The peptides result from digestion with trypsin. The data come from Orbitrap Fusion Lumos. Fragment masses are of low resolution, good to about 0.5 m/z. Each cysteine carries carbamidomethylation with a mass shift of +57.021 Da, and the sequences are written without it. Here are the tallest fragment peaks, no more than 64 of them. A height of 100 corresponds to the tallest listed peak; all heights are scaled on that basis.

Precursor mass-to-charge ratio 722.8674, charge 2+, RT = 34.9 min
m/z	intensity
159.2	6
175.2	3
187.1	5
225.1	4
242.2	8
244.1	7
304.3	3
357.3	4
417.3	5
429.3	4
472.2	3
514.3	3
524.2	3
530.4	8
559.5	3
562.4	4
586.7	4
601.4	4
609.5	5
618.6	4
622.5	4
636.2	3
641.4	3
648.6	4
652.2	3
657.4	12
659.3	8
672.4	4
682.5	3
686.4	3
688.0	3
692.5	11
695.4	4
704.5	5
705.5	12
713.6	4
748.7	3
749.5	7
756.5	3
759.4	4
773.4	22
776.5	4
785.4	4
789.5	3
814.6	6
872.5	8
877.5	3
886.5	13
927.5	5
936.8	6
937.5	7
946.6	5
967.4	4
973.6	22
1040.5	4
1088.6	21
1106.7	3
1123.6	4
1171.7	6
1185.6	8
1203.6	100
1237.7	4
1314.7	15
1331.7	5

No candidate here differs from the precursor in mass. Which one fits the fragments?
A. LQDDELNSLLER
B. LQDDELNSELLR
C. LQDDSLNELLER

Which one? C, LQDDSLNELLER. The b and y ion matches total 12 for A, 10 for B and 16 for C.

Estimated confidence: 99%
Assignments:
mz,ion
175.2,y1+
225.1,b2-NH3+
242.2,b2+
304.3,y2+
357.3,b3+
417.3,y3+
472.2,b4+
530.4,y4+
641.4,y5-H2O+
657.4,y11-H2O++
659.3,y5+
672.4,b6+
756.5,y6-NH3+
773.4,y6+
886.5,y7+
973.6,y8+
1088.6,y9+
1123.6,b10-H2O+
1185.6,y10-H2O+
1203.6,y10+
1314.7,y11-NH3+
1331.7,y11+